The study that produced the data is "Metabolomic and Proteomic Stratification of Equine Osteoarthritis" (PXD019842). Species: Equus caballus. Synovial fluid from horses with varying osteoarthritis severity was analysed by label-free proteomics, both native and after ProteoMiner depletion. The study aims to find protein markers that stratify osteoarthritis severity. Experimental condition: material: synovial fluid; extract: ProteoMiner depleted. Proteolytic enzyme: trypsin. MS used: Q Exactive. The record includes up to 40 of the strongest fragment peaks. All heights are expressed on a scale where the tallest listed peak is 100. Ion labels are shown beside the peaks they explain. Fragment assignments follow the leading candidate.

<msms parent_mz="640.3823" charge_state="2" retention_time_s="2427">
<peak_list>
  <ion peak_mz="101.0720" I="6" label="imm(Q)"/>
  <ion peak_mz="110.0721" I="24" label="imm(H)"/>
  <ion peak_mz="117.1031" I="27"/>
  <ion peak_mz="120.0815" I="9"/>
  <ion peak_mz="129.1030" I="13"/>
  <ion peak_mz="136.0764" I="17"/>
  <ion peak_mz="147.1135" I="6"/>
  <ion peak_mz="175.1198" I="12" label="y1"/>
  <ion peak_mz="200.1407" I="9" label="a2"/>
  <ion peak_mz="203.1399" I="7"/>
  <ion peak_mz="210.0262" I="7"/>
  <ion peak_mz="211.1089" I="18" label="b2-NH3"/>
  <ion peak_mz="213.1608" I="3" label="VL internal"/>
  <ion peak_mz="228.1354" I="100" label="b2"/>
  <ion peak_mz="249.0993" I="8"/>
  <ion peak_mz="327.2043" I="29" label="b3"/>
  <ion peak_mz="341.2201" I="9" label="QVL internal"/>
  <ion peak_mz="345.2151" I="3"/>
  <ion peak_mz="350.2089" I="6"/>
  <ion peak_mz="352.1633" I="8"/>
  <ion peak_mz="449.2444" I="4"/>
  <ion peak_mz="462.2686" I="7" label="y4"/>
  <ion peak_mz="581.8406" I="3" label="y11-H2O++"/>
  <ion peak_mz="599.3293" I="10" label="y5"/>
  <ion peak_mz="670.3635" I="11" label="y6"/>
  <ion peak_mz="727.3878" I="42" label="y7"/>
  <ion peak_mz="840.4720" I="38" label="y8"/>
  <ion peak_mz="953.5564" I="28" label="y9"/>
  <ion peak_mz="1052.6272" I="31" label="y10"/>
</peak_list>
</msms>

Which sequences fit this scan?
VQVLLGAHSLSR (firm, 99%)

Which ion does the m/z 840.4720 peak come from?
The peak at m/z 840.4720 comes from y8, that is, the last 8 residues (LGAHSLSR), charge 1+.